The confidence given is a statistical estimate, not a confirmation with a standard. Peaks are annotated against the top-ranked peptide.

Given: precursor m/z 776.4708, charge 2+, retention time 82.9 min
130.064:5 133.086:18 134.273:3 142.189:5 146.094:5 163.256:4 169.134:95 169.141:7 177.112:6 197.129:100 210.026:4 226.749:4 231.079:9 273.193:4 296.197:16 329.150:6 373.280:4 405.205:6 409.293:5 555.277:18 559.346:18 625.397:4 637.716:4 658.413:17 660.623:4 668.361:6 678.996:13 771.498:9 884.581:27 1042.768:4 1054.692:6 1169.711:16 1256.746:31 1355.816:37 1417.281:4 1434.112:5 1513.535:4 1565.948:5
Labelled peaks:
- 373.28: y3+
- 559.35: y5+
- 658.41: y6+
- 771.50: y7+
- 884.58: y8+
- 1054.69: y10+
- 1169.71: y11+
- 1256.75: y12+
- 1355.82: y13+
- 197.13: b2+
- 296.20: b3+
- 555.28: b6+
- 668.36: b7+
- 169.13: a2+
Proposed sequence: [Delta:H(2)C(2)]-AVVSDGILLVGELLK
Confidence: fairly high, 85%
Competing matches: something unlisted [very low, 15%]
Theoretical neutral mass: 1550.9283 Da | Precursor mass error: -0.8 ppm | Explained intensity: 74% | Cleavages seen: 10 of 14 | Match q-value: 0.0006 | Source protein: Sll0064 protein (sll0064, Q55146) | Residues: 195-209 | Organism: Synechocystis sp. | Precursor neutral mass: 1550.927 Da | Residues the ladder does not order: A1-V2, G11-E12, L13-K15

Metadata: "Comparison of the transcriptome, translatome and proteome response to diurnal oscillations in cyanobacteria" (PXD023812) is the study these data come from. The sample derives from Synechocystis sp. PCC 6803 substr. GT-I. Sample details: strain: PCC 6803 substrain GT-I; material: cells; medium: BG-11; setting: turbidostat photobioreactor, artificial day-night light regime, 7% CO2. Cleaved with trypsin. Fragment spectra were generated by HCD and measured on Q Exactive HF.